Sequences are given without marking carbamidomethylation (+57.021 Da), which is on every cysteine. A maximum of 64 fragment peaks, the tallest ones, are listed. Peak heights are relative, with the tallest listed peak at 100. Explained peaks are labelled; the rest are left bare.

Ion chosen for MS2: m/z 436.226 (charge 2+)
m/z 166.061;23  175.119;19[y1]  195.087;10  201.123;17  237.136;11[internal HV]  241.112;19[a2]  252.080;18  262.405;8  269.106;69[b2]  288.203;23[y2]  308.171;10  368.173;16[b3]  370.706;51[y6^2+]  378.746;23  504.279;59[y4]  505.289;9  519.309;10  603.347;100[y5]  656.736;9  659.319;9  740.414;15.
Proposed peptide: MHVSELR
Confidence: firm, 99%
Modified residues: none
Formula: C36H62N12O11S
Explained intensity: 70%
Measured neutral mass: 870.437 Da
Order taken from the database: S4-E5

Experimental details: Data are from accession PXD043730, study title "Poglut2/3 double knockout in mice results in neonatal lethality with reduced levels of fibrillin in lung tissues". Sample from Mus musculus. The peptides come from proteins digested with trypsin. Fragment spectra were generated by HCD and measured on Q Exactive.